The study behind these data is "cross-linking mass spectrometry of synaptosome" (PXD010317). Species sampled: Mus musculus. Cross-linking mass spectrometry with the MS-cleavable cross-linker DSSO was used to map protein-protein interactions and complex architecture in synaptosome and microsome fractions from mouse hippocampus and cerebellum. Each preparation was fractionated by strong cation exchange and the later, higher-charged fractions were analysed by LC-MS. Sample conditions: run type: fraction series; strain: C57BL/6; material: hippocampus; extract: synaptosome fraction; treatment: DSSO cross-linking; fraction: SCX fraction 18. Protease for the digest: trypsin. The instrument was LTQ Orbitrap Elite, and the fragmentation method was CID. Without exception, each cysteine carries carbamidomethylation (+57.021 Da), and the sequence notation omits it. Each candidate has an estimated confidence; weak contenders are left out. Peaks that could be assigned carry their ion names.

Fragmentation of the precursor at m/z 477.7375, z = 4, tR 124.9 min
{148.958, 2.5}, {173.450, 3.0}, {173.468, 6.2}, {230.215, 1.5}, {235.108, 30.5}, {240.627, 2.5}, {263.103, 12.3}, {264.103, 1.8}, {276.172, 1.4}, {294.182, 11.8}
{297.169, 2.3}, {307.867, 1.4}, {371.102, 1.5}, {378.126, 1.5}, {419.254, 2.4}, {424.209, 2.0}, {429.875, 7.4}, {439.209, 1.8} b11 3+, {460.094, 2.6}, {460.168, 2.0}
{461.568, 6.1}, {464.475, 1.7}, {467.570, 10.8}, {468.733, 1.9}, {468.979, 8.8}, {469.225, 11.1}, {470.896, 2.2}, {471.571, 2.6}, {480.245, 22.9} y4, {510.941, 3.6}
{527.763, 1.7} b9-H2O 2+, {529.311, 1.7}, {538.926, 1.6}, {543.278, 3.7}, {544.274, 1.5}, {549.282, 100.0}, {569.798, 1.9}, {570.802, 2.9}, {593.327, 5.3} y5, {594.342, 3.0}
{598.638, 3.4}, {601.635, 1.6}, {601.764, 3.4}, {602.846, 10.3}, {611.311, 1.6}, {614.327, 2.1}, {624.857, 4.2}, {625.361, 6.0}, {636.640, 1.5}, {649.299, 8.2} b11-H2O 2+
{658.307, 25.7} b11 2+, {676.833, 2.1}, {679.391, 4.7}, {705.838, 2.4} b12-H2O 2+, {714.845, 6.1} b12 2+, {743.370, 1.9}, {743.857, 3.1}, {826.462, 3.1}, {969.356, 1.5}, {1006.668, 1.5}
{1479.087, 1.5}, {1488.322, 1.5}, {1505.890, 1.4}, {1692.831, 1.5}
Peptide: APQMDWSKKNELFSNL (60%)